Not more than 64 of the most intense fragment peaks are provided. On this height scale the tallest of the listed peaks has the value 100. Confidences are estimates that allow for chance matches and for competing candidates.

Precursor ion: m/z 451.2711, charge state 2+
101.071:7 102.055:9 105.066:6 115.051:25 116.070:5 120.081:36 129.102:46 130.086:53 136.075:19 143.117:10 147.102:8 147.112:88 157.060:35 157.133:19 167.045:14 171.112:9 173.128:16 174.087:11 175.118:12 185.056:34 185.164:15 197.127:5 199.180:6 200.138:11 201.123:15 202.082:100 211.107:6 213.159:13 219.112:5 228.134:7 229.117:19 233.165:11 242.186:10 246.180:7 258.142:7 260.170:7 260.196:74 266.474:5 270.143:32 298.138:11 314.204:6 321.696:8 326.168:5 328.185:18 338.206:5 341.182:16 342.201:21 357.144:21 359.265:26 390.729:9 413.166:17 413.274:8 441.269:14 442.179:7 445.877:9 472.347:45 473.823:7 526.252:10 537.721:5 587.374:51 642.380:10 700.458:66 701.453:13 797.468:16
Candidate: SNLDLVLK (confident)
Modifications: none | Calculated monoisotopic mass: 900.5280 Da | Mass error: -0.4 ppm | Protein: Anaphase-promoting complex subunit 4 WD40 domain-containing protein (AXG93_2884s1220, A0A176WL34) | Residues: 26-33 | Observed mass: 900.528 Da
Identified fragments: b2 (202.082) | y1 (147.112) | y2 (260.196) | y6 (700.458) | y1-NH3 (130.086) | y5 (587.374) | y1-H2O (129.102) | y4 (472.347) | b2-NH3 (185.056) | y3 (359.265) | internal LDL (342.201) | internal LD (229.117) | internal DLV (328.185) | b4-NH3 (413.166) | y7-NH3 (797.468) | internal LV-CO (185.164) | internal LD-CO (201.123) | internal LDLV (441.269) | internal LV (213.159) | b3-NH3 (298.138) | a2 (174.087) | internal NL-CO (200.138) | b5-NH3 (526.252) | y2-H2O (242.186) | internal NL (228.134)

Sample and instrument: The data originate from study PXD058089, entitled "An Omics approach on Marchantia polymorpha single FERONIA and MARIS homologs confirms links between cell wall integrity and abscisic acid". The sample is from Marchantia polymorpha. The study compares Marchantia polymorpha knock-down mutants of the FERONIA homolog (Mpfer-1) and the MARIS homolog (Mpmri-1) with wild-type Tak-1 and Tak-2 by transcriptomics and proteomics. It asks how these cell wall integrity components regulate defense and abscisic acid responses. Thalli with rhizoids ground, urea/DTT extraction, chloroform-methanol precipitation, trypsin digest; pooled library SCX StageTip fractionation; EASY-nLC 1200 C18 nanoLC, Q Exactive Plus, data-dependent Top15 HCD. Conditions of this sample: run type: fraction series; material: thallus with rhizoids; pooled conditions: Tak-1, Tak-2, Mpfer-1, Mpmri-1; extract: strong cation exchange fractionation; fraction: SCX fraction 6. Digested with trypsin. How were the spectra acquired? On Q Exactive Plus, using HCD.